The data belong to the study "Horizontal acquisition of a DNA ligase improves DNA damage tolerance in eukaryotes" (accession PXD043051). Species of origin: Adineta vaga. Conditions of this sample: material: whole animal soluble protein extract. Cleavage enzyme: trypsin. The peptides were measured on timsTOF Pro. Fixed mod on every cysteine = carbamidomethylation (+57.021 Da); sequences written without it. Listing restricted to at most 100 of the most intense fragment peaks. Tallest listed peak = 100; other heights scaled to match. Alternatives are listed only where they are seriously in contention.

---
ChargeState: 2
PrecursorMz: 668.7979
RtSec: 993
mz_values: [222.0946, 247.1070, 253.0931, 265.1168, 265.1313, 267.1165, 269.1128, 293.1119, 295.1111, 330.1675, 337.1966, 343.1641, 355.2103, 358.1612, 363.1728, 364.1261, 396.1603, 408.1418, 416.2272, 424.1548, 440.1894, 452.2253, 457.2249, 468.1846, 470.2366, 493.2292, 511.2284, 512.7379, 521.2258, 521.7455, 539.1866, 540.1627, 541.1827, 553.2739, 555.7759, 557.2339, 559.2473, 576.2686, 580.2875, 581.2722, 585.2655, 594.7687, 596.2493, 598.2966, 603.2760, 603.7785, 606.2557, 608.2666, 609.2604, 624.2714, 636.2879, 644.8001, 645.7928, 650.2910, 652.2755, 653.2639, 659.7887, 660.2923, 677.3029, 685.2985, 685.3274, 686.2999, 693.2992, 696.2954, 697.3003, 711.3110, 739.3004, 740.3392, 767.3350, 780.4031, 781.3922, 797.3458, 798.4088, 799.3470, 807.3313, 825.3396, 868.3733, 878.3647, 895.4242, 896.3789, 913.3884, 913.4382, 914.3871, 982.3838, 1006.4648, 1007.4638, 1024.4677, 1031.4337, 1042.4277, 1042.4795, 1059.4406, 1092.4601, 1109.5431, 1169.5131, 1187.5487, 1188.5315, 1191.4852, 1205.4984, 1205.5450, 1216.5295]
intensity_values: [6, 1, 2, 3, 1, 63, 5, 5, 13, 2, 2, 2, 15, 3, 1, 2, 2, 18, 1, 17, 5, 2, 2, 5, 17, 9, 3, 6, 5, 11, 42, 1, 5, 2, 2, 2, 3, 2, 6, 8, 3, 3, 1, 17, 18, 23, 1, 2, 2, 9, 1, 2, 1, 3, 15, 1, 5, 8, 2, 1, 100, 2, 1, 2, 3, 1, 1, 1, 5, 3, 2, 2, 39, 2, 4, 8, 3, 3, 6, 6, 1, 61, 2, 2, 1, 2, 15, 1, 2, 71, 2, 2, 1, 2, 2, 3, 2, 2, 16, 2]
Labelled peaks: 355.21 [y3 +HAK], 470.24 [y4 +D], 598.30 [y5 +Q], 685.33 [y6 +S], 343.16 [y6²⁺], 798.41 [y7 +I], 913.44 [y8 +D], 457.22 [y8²⁺], 1042.48 [y9 +E], 521.75 [y9²⁺], 1205.55 [y10 +Y], 603.28 [y10²⁺], 295.11 [b2 +MY], 424.15 [b3 +E], 539.19 [b4 +D], 739.30 [b6 +IS], 982.38 [b8 +QD], 337.20 [y3-H2O], 452.23 [y4-H2O], 580.29 [y5-H2O], 581.27 [y5-NH3], 780.40 [y7-H2O], 781.39 [y7-NH3], 895.42 [y8-H2O], 1024.47 [y9-H2O], 512.74 [y9-H2O²⁺], 1187.55 [y10-H2O], 1188.53 [y10-NH3], 594.77 [y10-NH3²⁺], 267.12 [a2], 396.16 [a3], 659.79 [p-H2O²⁺], 660.29 [p-NH3²⁺], 253.09 [internal DH], 265.12 [internal YE-CO], 293.11 [internal YE], 358.16 [internal EDI], 408.14 [internal YED], 468.18 [internal SQDH], 521.23 [internal YEDI], 603.78 [y10²⁺ M+1]
ID: MYEDISQDHAK
Probability correct: 99%
Other candidates: -
Mods: none | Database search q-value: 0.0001 | Neutral mass: 1335.581 Da